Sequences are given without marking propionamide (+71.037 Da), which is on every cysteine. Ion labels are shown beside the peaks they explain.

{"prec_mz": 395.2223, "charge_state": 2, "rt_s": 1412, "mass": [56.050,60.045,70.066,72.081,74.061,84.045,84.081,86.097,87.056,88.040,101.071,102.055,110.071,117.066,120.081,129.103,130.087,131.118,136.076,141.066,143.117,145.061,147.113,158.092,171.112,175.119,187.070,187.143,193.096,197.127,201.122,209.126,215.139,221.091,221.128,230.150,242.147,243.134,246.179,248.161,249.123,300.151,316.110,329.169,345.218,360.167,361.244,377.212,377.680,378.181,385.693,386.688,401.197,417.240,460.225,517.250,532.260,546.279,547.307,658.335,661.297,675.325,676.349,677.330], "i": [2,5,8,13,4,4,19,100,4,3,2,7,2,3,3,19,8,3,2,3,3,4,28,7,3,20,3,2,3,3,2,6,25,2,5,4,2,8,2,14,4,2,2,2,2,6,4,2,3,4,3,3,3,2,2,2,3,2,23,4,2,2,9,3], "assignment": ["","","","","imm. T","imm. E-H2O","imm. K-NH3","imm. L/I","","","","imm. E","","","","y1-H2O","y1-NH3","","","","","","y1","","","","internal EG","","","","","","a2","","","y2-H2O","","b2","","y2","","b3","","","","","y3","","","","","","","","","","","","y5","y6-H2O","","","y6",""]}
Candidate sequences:
1. LEGELTK (prob. 99%)
Chemical formula: C34H60N8O13 | Precursor mass error: +2.6 ppm | Cleavages seen: 6 of 6 | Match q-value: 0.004 | From protein: Spliceosome associated factor 3, U4/U6 recycling protein (SART3, A0ABI0NTJ2) | Location: 124-130 | Observed mass: 788.430 Da

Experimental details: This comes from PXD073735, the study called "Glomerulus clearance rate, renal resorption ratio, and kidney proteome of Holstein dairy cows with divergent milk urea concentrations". The sample was obtained from Bos taurus. Experimental condition: strain: German Holstein; material: kidney cortex and medulla; medium: total mixed ration, 15% crude protein. Protease for the digest: trypsin. Instrument: Q Exactive HF.